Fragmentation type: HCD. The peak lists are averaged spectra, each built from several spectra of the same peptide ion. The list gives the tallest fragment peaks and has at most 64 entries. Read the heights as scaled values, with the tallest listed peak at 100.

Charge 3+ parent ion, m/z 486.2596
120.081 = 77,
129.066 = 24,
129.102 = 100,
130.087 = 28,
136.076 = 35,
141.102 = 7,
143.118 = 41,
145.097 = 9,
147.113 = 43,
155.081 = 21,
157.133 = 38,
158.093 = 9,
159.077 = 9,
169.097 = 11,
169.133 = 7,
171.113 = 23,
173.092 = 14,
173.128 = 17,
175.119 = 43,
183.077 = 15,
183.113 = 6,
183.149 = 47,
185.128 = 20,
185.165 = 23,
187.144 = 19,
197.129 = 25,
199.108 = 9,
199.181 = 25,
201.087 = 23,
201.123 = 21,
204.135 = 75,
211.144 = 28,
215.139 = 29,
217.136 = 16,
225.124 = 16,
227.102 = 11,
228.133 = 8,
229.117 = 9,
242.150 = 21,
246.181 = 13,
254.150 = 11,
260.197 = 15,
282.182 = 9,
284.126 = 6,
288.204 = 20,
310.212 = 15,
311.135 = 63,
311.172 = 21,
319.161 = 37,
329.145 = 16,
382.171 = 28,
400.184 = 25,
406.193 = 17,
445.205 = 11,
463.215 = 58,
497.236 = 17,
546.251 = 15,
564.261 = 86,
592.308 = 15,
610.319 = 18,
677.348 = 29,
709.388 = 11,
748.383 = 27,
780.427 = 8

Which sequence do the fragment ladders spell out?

Precursor m/z = 486.2596, charge = 3+, neutral mass = 1455.757 Da.

y ions, from the C-terminus, starting at water plus a proton (19.018):
y1 147.113: +128.095 = K
y2 204.135: +57.022 = G
y3 319.161: +115.026 = perhaps D
y4 406.193: +87.032 = S
y5 463.215: +57.022 = G
y6 564.261: +101.046 = T
y7 677.348: +113.087 = L/I
y8 748.383: +71.035 = A
Going from the last y ion to the whole peptide (MH+): 708.38 = residues left unassigned

b ladder, read from the N-terminal end, beginning with a proton (1.007):
b2 201.087: +200.080 = tentatively A + E, or C + P, order unknown
b3 329.145: +128.058 = Q
b4 400.184: +71.039 = A
b5 497.236: +97.052 = P
b6 610.319: +113.083 = L/I
b7 709.388: +99.069 = V
b8 780.427: +71.039 = A

Together the steps give [200.080]QAPLVALTGS[115.026]GK, with each open stretch written as its mass. L stands for leucine or isoleucine, which have the same mass.

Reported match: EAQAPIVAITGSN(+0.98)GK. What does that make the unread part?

200.080 = EA (calculated 200.080)
115.026 = N(+0.98) (calculated 115.027)
Calculated mass 1455.757 Da; observed 1455.757 Da.

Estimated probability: 99%
Ion assignments: 129.102 -> y1-H2O | 130.087 -> y1-NH3 | 141.102 -> int(AP-CO) | 143.118 -> int(VA-CO) | 147.113 -> y1 | 157.133 -> int(AI-CO) | 159.077 -> int(TG) | 169.097 -> int(AP) | 171.113 -> int(VA) | 173.092 -> a2 | 183.077 -> b2-H2O | 183.149 -> int(PI-CO) | 185.128 -> int(AI) | 187.144 -> int(IT-CO) | 197.129 -> int(IT-H2O) | 201.087 -> b2 | 204.135 -> y2 | 211.144 -> int(PI) | 215.139 -> int(IT) | 282.182 -> int(API) | 310.212 -> int(PIV) | 311.135 -> b3-H2O | 319.161 -> y3 | 329.145 -> b3 | 382.171 -> b4-H2O | 400.184 -> b4 | 406.193 -> y4 | 445.205 -> y5-H2O | 463.215 -> y5 | 497.236 -> b5 | 546.251 -> y6-H2O | 564.261 -> y6 | 592.308 -> b6-H2O | 610.319 -> b6 | 677.348 -> y7 | 709.388 -> b7 | 748.383 -> y8 | 780.427 -> b8